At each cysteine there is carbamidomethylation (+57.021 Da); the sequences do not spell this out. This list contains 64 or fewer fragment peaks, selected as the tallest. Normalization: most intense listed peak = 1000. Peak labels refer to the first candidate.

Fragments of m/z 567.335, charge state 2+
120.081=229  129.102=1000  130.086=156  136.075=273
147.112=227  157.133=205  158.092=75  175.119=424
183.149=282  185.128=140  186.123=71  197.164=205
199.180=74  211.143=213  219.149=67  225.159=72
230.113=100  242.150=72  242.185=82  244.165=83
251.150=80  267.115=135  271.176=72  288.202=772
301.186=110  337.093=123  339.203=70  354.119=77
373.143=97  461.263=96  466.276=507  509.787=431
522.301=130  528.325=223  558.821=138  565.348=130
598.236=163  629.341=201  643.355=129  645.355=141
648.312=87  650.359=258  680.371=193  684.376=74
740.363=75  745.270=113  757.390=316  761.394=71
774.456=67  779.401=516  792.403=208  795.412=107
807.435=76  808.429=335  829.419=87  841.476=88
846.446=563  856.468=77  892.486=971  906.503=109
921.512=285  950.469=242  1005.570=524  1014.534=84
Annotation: y1+ = 175.119, y2+ = 288.202, y4+ = 522.301, y5+ = 650.359, y6+ = 779.401, y7+ = 892.486, y8+ = 1005.570, b2+ = 242.185, y1-NH3+ = 158.092, y2-NH3+ = 271.176, y6-H2O+ = 761.394, b2-NH3+ = 225.159, parent-NH3++ = 558.821, imm Y = 136.075
Rank 1: KLIEQYALR
How sure: very strong, 99%
Modified residues: none | Molecular formula: C52H88N14O14 | Explained intensity: 33% | Bond coverage: 7 of 8 | Protein match: Gamma-taxilin (TXLNG, Q9NUQ3) | Residues: 278-286 | Precursor neutral mass: 1132.655 Da | Order not shown by the fragments: Y6-A7

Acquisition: The sample was taken from Homo sapiens. Recorded for this sample: run type: fraction series; strain: HEK293; material: cells; dose: 1 mg peptide; fraction: 06. Cleaved with trypsin. The method of fragmentation was HCD.